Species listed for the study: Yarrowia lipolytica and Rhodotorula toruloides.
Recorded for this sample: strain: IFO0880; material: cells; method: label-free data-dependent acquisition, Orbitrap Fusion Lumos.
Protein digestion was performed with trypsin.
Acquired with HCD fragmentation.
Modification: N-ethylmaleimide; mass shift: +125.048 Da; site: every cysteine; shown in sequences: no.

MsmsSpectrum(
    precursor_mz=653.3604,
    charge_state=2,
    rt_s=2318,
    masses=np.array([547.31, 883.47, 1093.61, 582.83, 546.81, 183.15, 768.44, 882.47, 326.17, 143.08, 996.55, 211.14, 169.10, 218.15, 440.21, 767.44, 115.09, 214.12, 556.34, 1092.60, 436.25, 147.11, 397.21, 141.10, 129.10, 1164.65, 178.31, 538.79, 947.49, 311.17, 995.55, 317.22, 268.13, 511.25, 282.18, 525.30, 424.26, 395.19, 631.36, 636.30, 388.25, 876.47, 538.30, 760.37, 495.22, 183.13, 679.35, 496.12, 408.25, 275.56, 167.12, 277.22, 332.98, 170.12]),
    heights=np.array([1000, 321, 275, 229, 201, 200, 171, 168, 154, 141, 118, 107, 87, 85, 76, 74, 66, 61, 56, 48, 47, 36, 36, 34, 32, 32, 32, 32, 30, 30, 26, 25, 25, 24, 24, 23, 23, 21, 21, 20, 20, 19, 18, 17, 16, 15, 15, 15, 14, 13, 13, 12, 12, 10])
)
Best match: AAAPIDNPPAAVAK - 99%
Modifications: none | Monoisotopic mass: 1304.7089 Da | Precursor mass error: -2.0 ppm | Matched intensity: 33% | Residues the ladder does not order: N7-P8, P9-A10
Ions assigned: 147.11 y1, 218.15 y2, 317.22 y3, 388.25 y4, 556.34 y6, 767.44 y8, 882.47 y9, 995.55 y10, 1092.60 y11, 546.81 y11++, 143.08 b2, 214.12 b3, 311.17 b4, 424.26 b5, 129.10 y1-H2O, 538.30 y11-NH3++, 636.30 b7-NH3, 115.09 a2, 282.18 int(API), 326.17 int(PID), 397.21 int(APID), 436.25 int(PPAAV), 440.21 int(PIDN)